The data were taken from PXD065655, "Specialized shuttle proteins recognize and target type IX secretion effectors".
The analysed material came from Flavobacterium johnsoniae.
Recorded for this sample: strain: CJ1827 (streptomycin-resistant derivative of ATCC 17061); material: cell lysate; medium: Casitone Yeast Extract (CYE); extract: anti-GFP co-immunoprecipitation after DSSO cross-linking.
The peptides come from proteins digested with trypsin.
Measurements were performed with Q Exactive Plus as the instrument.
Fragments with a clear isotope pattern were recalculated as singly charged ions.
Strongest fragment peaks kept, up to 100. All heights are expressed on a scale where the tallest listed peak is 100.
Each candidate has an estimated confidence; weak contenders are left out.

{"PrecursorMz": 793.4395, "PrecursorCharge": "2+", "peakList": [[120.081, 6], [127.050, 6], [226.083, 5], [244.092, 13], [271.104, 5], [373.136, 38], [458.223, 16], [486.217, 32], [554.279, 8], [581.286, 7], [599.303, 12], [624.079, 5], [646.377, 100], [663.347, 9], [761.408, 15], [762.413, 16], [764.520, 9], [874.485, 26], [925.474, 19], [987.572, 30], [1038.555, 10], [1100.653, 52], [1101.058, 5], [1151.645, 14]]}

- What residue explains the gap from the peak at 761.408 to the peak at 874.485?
  Measured gap 113.077 versus residue mass 113.084: a match to leucine or isoleucine (L/I).

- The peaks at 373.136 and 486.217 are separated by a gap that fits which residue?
  The distance between the peaks is 113.081, which fits the residue mass of leucine or isoleucine (L/I), 113.084.

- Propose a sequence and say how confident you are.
    N[+0.9840]GAEILLLDPSTITK | almost certain, 98%

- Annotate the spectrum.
  226.083,b3-H2O
244.092,b3
373.136,b4
458.223,a5
486.217,b5
581.286,b6-H2O
599.303,b6
646.377,y6
761.408,y7
874.485,y8
987.572,y9
1100.653,y10

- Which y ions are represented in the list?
  y6, y7, y8, y9 and y10.

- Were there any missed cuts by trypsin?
  The peptide contains none.

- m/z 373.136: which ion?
  m/z 373.136 corresponds to b4, i.e. the first 4 residues (NGAE), charge 1+.

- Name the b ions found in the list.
  b3, b4, b5 and b6.